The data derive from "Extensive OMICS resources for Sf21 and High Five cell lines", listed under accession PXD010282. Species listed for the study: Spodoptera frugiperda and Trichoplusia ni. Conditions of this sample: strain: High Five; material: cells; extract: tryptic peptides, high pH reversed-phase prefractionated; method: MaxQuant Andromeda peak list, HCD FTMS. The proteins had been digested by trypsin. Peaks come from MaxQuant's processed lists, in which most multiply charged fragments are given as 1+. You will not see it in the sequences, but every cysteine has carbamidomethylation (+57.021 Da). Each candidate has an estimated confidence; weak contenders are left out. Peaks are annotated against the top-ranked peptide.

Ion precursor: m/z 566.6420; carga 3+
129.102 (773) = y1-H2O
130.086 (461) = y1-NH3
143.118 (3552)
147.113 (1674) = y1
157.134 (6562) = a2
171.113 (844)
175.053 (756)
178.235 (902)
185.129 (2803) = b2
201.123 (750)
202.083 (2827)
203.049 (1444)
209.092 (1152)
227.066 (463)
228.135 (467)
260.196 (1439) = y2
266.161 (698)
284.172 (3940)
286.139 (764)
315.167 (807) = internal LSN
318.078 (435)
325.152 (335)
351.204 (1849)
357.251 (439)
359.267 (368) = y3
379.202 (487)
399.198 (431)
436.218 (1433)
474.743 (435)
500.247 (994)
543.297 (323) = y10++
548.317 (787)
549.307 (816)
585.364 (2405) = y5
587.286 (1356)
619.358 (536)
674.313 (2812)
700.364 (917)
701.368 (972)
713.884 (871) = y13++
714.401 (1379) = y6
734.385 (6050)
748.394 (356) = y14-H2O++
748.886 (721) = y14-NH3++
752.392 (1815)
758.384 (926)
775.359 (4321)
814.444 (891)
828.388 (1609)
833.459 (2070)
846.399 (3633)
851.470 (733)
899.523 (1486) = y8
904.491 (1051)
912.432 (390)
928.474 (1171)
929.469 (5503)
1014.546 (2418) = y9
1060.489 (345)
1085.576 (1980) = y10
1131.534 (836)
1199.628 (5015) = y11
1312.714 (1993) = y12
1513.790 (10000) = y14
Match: ALSNINADGKEPEVLK, 99%
Modified residues: none; Molecular formula: C73H124N20O26; Calculated monoisotopic mass: 1696.8996 Da; Explained intensity: 40%; Bond coverage: 12 of 15; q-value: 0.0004; Observed mass: 1696.904 Da; Order not fixed by the main ion series: A1-L2, G9-K10, P12-E13